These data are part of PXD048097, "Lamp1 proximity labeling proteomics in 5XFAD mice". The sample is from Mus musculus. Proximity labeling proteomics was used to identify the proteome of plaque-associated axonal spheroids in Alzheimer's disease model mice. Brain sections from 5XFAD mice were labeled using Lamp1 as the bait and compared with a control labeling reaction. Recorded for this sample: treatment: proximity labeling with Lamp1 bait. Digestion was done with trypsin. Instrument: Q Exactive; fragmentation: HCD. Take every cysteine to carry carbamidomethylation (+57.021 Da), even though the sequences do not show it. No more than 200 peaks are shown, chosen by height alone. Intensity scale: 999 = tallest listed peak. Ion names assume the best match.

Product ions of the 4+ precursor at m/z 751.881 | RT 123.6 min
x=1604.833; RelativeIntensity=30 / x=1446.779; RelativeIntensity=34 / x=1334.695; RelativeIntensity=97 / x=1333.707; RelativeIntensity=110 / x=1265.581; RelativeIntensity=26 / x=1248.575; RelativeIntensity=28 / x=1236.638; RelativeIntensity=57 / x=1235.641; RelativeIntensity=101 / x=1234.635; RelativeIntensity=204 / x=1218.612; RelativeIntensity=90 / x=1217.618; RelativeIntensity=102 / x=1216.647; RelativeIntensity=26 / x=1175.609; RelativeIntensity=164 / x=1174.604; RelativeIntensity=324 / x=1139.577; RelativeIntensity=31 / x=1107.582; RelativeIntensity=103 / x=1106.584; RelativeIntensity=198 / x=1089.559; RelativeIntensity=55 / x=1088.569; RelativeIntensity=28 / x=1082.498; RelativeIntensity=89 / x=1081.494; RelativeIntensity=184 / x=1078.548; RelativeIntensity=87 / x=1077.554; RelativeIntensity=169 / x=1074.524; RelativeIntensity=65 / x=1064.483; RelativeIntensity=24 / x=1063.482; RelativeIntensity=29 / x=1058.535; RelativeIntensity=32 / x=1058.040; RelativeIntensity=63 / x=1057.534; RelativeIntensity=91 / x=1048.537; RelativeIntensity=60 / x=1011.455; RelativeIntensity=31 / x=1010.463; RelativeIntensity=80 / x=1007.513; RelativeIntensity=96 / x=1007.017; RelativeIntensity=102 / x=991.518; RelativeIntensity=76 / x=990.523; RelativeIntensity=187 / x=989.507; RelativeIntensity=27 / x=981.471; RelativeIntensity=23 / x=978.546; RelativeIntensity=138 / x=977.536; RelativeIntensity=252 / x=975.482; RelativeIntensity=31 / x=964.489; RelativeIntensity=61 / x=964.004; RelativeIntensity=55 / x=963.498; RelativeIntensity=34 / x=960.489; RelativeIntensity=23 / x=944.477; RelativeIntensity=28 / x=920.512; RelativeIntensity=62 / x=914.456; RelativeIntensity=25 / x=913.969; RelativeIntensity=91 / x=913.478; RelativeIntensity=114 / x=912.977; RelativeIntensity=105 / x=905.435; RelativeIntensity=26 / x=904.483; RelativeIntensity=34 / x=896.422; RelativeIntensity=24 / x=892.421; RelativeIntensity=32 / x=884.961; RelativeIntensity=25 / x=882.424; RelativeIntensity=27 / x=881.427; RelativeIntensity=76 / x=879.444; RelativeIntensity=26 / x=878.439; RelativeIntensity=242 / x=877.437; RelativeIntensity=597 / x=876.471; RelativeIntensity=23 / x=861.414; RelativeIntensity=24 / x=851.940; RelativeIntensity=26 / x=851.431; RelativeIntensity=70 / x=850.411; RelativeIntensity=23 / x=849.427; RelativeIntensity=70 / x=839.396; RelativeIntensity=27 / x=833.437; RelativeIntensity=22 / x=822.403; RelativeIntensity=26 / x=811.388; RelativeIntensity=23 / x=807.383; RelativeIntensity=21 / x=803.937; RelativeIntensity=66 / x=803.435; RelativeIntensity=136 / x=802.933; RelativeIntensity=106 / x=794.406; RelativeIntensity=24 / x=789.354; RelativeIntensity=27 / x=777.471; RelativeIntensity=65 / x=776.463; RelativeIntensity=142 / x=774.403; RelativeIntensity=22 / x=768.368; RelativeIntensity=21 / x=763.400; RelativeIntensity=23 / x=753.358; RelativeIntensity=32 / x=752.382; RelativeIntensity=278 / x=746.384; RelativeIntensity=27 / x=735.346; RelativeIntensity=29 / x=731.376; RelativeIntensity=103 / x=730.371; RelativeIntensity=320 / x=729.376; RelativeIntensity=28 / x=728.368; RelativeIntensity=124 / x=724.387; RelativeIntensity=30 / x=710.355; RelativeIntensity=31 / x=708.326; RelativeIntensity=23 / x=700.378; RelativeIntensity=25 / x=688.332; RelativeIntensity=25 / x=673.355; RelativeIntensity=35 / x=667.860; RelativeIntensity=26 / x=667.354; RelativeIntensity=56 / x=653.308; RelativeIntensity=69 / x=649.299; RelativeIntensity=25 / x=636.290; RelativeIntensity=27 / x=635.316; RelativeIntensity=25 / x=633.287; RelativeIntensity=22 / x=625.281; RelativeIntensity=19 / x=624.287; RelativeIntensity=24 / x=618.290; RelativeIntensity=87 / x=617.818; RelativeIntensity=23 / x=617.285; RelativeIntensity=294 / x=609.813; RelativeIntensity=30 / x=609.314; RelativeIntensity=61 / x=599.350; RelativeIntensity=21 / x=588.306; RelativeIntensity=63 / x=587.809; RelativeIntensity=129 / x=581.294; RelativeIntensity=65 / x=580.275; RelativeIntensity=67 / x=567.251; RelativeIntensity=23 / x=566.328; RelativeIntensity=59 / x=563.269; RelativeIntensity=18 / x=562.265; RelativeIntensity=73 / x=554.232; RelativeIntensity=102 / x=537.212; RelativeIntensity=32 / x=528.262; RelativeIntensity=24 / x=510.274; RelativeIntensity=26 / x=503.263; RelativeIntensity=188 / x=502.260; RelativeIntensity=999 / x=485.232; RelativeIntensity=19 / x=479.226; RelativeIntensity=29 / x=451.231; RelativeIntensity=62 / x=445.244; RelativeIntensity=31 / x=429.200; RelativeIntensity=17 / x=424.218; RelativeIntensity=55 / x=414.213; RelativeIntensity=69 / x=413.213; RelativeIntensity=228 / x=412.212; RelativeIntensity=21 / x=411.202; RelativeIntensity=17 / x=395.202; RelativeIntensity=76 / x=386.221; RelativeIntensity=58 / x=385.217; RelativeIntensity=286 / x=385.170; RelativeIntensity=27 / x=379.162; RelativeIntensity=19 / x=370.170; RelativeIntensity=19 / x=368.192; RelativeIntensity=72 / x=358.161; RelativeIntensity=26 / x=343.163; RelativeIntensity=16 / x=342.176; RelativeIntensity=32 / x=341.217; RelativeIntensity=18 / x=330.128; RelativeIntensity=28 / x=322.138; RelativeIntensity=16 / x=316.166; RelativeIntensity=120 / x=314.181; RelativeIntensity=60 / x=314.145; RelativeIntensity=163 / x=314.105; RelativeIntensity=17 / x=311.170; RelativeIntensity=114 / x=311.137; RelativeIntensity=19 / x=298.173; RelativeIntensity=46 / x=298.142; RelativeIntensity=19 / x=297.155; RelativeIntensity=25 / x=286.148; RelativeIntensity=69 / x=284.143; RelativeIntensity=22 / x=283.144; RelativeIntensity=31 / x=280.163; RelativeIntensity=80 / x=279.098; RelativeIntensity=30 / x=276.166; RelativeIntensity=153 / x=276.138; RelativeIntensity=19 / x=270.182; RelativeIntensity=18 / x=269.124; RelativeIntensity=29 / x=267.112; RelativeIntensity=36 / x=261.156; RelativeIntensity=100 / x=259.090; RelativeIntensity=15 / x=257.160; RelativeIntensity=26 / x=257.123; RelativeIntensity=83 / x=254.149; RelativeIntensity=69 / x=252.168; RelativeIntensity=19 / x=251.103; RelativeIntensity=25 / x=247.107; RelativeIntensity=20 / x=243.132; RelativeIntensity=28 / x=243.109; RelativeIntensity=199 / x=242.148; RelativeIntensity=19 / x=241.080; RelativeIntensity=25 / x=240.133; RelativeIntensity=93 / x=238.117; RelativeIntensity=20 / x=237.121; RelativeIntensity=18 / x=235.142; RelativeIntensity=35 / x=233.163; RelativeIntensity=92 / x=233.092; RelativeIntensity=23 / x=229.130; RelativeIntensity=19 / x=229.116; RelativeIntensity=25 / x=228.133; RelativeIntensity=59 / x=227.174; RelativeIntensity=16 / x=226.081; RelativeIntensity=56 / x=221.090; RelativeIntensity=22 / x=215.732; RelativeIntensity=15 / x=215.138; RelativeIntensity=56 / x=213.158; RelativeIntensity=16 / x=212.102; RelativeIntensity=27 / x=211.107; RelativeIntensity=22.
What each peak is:
261.16,y2 +NK
424.22,y3 +Y
566.33,y4 +K[Methyl]
776.46,y6 +PI
920.51,y8 +GS
977.54,y9 +G
1106.58,y10 +E
1234.64,y11 +Q
617.82,y11^2
412.21,y11^3
1333.71,y12 +V
667.35,y12^2
445.24,y12^3
1446.78,y13 +L
1604.83,y15 +GT
802.93,y15^2
912.98,y17^2 +GY
963.50,y18^2 +T
1007.02,y19^2 +S
1057.53,y20^2 +T
257.12,b4
314.15,b5 +G
413.21,b6 +V
510.27,b7 +P
581.29,b8 +A
728.37,b9 +F
1088.57,y10-18
1089.56,y10-17
1216.65,y11-18
1217.62,y11-17
609.31,y11-17^2
794.41,y15-17^2
1048.54,y20-18^2
395.20,b6-18
710.36,b9-18
229.13,a4
286.15,a5
385.22,a6
700.38,a9
228.13,int(AGV)
243.11,int(GGAG)
254.15,int(GVP)
280.16,int(SPI-18)
298.17,int(SPI)
316.17,int(PAF)
322.14,int(TGY)
341.22,int(LVQ)
379.16,int(TGYG)
479.23,int(PAFY)
580.28,int(PAFYT)
386.22,a6 isotope
414.21,b6 isotope
609.81,y11-17^2 isotope
667.86,y12^2 isotope
729.38,b9 isotope
777.47,y6 isotope
803.44,y15^2 isotope
803.94,y15^2 2nd isotope
913.48,y17^2 isotope
964.00,y18^2 isotope
978.55,y9 isotope
1007.51,y19^2 isotope
1058.04,y20^2 isotope
1058.54,y20^2 2nd isotope
1107.58,y10 isotope
1218.61,y11-17 isotope
1235.64,y11 isotope
1236.64,y11 2nd isotope
Peptide matches:
  AGGAGVPAFYTSTGYGTLVQEGGSPIK[Methyl]YNK: 90%
Theoretical neutral mass: 3003.4978 Da
Bond coverage: 21 of 29
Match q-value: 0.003
Organism: Mus musculus
Residues the ladder does not order: A1-A4, G14-Y15, G16-T17, G23-S24, P25-I26, N29-K30